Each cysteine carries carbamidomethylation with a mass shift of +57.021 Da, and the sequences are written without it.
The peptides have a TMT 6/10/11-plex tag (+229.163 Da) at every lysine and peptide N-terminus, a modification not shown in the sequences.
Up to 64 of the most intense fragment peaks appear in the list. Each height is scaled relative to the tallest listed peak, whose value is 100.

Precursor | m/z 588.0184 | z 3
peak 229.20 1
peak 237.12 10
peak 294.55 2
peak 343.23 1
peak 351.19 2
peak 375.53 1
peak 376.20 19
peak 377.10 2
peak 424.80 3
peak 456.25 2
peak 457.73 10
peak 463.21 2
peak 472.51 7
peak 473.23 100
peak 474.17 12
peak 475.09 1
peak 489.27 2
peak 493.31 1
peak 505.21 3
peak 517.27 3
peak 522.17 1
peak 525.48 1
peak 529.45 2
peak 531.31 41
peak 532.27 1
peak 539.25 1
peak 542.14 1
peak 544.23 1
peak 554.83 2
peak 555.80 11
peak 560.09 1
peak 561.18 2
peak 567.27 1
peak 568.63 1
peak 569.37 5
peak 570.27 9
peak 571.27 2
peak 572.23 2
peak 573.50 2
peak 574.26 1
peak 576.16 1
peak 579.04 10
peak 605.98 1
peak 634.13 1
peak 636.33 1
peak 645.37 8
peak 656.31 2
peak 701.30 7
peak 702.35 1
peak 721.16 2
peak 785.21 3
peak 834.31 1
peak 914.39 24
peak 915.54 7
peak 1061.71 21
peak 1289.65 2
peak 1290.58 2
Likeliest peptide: IILSEEFIDPK (99%)
Modified residues: only the fixed ones; Calculated mass: 1761.0330 Da; Mass error: +0.2 ppm; Source protein: Vang-like protein 1 (VANGL1, Q8TAA9); Residues: 500-510; Species: Homo sapiens; Stretches of unproven order: I1-L3, S4-E6, I8-D9
Peak assignments: 473.23 is y2, 531.31 is b7^2, 914.39 is b6, 1061.71 is b7, 376.20 is y1, 474.17 is y2 13C, 237.12 is y2^2, 579.04 is b8-H2O^2, 457.73 is b6^2, 570.27 is y3-H2O, 915.54 is b6 13C, 569.37 is b3, 424.80 is y5^2, 1289.65 is b9, 377.10 is y1 13C, 351.19 is y4^2, 1290.58 is b9 13C, 571.27 is y3-H2O 13C

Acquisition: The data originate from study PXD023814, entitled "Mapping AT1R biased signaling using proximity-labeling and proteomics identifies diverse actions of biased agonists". The sample originates from Homo sapiens. Recorded for this sample: material: cells (streptavidin-enriched proximity-labeled proteins); genotype: doxycycline-inducible AT1R-APEX overexpression; extract: biotin-streptavidin enrichment; method: TMT multiplexed labeling, Orbitrap. Enzyme used for proteolysis: trypsin. The method of fragmentation was CID. MS2 resolution: low (0.5 m/z tolerance).